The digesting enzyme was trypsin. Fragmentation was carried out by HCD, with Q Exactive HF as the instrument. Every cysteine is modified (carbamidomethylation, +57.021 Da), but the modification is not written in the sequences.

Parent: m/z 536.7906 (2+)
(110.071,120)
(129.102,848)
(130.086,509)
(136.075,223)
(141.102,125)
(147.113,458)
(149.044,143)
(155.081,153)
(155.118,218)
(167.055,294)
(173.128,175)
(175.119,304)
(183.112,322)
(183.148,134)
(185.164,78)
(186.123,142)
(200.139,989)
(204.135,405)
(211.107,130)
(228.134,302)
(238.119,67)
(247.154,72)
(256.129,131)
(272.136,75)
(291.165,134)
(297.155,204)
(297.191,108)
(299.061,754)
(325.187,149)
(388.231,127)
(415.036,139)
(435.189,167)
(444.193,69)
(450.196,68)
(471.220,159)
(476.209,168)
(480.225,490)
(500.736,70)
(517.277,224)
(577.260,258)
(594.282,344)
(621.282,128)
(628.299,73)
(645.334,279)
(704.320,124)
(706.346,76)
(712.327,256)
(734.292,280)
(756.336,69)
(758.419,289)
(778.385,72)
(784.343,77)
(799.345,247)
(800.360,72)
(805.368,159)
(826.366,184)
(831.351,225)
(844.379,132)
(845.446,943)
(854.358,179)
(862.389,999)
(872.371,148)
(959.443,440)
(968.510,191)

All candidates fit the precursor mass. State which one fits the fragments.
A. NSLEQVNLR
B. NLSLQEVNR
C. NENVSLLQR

B: NLSLQEVNR. How many b and y ions match? 2 for A, 7 for B and 1 for C.

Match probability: 0.99
Peaks accounted for: 175.119 -> y1, 200.139 -> a2, 211.107 -> b2-NH3, 228.134 -> b2, 272.136 -> y2-NH3, 297.155 -> b3-H2O, 388.231 -> y3, 471.220 -> int QEVN, 517.277 -> y4, 628.299 -> y5-NH3, 645.334 -> y5, 758.419 -> y6, 845.446 -> y7